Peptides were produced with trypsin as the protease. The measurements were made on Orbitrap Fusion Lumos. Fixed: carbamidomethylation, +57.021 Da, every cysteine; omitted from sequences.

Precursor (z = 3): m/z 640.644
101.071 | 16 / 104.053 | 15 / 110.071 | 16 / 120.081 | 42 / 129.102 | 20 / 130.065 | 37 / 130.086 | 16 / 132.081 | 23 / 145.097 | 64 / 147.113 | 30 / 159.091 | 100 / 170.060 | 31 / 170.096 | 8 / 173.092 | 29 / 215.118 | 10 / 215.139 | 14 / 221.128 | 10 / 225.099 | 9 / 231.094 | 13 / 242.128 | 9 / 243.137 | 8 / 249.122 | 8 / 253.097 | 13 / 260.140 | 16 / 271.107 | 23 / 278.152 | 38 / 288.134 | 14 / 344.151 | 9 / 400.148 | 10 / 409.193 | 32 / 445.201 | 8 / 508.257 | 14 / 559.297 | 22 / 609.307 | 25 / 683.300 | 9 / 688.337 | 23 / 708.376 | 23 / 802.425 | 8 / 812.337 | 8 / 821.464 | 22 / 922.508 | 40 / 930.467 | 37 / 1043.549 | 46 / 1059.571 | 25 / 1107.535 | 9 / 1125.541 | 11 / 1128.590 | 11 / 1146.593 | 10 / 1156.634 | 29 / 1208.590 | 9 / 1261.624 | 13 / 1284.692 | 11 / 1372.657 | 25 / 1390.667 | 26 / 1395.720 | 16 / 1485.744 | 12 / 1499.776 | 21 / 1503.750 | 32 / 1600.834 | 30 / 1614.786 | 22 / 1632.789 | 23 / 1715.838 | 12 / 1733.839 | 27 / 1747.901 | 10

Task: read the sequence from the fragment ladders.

For the precursor at m/z 640.644 in charge state 3+, the neutral mass is 1918.910 Da.

Reading from the C-terminal end, the y series starts at water plus a proton (19.018):
y1 147.113: +128.095 = K
y2 278.152: +131.039 = M
y3 409.193: +131.041 = M
y4 508.257: +99.064 = V
y5 609.307: +101.050 = T
y6 708.376: +99.069 = V
y7 821.464: +113.088 = L/I
y8 922.508: +101.044 = T
y9 1059.571: +137.063 = H
y10 1146.593: +87.022 = S
y11 1261.624: +115.031 = D
y12 1390.667: +129.043 = E
y13 1503.750: +113.083 = L/I
y14 1632.789: +129.039 = E
y15 1733.839: +101.050 = T
Beyond the last y ion, up to the whole peptide (MH+): 186.08 = W

The matched sequence, WTEIEDSHTLVTVMMK, has a theoretical mass of 1918.917 Da. These steps cannot tell L from I.

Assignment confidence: near certain
Marked peaks:
104.05 → Imm-M
110.07 → Imm-H
129.10 → y1-H2O
130.09 → y1-NH3
147.11 → y1
159.09 → Imm-W
215.14 → TL internal
225.10 → SH internal
260.14 → a2
278.15 → y2
288.13 → b2
409.19 → y3
508.26 → y4
609.31 → y5
708.38 → y6
821.46 → y7
922.51 → y8
1059.57 → y9
1128.59 → y10-H2O
1146.59 → y10
1261.62 → y11
1372.66 → y12-H2O
1390.67 → y12
1485.74 → y13-H2O
1503.75 → y13
1614.79 → y14-H2O
1632.79 → y14
1715.84 → y15-H2O
1733.84 → y15
Likely co-fragmented peptide: TAFTSQQLLELEHQFK [z=3] - b2 173.09, y4 559.30, y5 688.34, y7 930.47, y8 1043.55, y9 1156.63, y10 1284.69, y12 1499.78, y13 1600.83, y14 1747.90